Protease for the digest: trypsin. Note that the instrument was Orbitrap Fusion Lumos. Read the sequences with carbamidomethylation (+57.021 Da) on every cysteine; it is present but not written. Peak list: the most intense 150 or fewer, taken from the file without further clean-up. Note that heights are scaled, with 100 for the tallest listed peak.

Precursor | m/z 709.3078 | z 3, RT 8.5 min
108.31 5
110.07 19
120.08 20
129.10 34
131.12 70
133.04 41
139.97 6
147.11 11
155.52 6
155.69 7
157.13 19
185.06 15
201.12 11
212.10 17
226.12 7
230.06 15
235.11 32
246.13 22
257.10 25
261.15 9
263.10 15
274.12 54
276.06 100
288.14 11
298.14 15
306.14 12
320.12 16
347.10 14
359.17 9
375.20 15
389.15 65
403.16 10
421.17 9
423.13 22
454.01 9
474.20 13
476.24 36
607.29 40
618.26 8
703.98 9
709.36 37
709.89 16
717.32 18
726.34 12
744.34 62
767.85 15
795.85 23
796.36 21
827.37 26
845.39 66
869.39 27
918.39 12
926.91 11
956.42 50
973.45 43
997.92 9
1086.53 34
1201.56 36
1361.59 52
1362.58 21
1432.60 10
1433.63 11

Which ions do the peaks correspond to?
y1 147.11 | y2 261.15 | y3 375.20 | y4 476.24 | y5 607.29 | y6 744.34 | y7 845.39 | y8 973.45 | y9 1086.53 | y10 1201.56 | y11 1361.59 | y14 2+ 795.85 | y15 2+ 869.39 | y16 2+ 926.91 | b2 274.12 | b3 389.15 | y1-H2O 129.10 | y6-H2O 726.34 | y7-H2O 827.37 | y8-NH3 956.42 | y16-NH3 2+ 918.39 | y17-H2O 2+ 997.92 | a2 246.13 | int DF-CO 235.11 | int DF 263.10 | int CD 276.06 | int FGT-H2O 288.14 | int FGT 306.14 | int DFG 320.12 | int ACD 347.10 | int DFGT 421.17 | int CDF 423.13 | Imm-H 110.07 | Imm-F 120.08 | Imm-C(cam) 133.04 | y14 2+ iso1 796.36

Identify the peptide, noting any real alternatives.
ICDFGTACDIQTHMTNNK
Probability correct: 0.99

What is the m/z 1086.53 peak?
The peak at m/z 1086.53 belongs to y9, i.e. the last 9 residues (IQTHMTNNK), charge 1+.

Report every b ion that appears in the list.
b2 and b3.